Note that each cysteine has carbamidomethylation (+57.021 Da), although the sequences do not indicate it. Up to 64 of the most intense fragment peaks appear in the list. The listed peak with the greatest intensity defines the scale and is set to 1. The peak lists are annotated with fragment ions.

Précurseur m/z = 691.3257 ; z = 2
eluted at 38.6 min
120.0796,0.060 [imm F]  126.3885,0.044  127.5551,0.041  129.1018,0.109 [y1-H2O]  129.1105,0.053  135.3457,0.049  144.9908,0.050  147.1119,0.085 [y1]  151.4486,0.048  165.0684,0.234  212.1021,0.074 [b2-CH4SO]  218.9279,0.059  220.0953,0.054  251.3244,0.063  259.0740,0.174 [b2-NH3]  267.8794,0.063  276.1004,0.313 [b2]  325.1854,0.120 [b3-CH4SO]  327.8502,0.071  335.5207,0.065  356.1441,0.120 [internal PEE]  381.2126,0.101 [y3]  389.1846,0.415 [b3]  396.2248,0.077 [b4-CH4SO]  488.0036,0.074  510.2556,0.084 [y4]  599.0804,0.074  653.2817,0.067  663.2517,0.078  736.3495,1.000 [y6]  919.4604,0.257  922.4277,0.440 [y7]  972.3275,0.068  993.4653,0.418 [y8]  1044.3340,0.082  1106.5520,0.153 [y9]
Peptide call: M(+15.99)QLAWPEESFK (near certain)
Mods: oxidation on M1; Elemental formula: C63H92N14O19S; Theoretical neutral mass: 1380.6384 Da; Matched intensity: 70%; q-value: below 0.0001; Source protein: Cytochrome-c oxidase (Fjoh_1641, A5FJE4); Organism: Flavobacterium johnsoniae; Precursor neutral mass: 1380.637 Da; Order taken from the database: M1-Q2, P6-E7, S9-F10

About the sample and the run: Sample organism: Flavobacterium johnsoniae UW101. Conditions of this sample: strain: UW101; extract: SDS-PAGE gel bands, trypsin digest. Proteins were digested with trypsin. Mass spectrometer: Orbitrap Fusion Lumos.